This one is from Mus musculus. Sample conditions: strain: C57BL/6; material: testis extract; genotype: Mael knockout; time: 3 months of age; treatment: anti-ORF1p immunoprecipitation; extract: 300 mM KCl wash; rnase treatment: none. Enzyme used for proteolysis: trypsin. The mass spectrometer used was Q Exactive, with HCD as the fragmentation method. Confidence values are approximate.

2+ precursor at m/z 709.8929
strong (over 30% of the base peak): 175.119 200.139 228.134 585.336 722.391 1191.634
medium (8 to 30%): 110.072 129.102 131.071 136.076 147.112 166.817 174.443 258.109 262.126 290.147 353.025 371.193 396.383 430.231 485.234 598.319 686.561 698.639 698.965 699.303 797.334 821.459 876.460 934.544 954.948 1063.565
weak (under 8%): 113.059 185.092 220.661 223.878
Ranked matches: {"[Carbamidomethyl]-AVQELVHPVVDR": "more likely than not"}
Precursor neutral mass: 1417.771 Da
Ion assignments: imm H 110.072; y1+ 175.119; a2+ 200.139; b2+ 228.134; int. QE 258.109; y2+ 290.147; int. QEL 371.193; b4+ 485.234; y5+ 585.336; b5+ 598.319; y6+ 722.391; y7+ 821.459; y8+ 934.544; y10+ 1191.634